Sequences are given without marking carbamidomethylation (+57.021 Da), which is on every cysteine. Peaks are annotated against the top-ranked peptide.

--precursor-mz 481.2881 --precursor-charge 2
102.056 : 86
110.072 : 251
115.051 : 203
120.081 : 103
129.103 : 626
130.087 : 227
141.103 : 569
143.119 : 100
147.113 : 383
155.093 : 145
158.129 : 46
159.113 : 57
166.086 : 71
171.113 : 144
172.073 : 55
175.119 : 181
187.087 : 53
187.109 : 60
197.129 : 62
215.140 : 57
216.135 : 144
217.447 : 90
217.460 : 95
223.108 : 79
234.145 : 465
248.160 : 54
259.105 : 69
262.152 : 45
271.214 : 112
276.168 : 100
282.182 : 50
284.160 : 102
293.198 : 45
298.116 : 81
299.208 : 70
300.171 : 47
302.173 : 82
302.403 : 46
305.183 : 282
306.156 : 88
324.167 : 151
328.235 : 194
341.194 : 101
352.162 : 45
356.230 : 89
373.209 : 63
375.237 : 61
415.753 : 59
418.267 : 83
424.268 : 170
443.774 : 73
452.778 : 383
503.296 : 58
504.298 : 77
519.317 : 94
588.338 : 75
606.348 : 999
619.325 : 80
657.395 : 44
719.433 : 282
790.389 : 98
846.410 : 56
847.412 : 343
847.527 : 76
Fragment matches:
- y(1), 147.113
- y(2), 234.145
- y(3), 305.183
- y(4), 418.267
- y(5), 519.317
- y(6), 606.348
- y(7), 719.433
- b(2), 356.230
- b(5), 657.395
- y(1)-H2O, 129.103
- y(1)-NH3, 130.087
- y(2)-H2O, 216.135
- y(6)-H2O, 588.338
- a(2), 328.235
- internal-LST-H2O, 284.160
- internal-LST, 302.173
- internal-STLA, 373.209
Likeliest peptide: K(+114.04)LSTLASK 99%
Molecular formula: C41H76N12O14
Theoretical neutral mass: 960.5604 Da
Share of listed intensity explained: 45%
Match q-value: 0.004
Protein: Protein CIP2A (CIP2A, Q8TCG1)
Location: 629-636
Taxon: Homo sapiens

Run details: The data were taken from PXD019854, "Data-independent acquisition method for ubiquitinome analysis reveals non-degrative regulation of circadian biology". Sampled organism(s): Homo sapiens. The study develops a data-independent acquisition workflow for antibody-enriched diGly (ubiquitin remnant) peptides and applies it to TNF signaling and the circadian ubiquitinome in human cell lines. Experimental condition: strain: U2OS; material: cells; treatment: MG132 (proteasome inhibitor); dose: 10 µM; time: 4 h; medium: DMEM with 10% fetal bovine serum; extract: diGly (K-ε-GG) antibody enrichment; fraction: pool P2. Proteolysis was carried out with trypsin. Instrument = Q Exactive; fragmentation = HCD.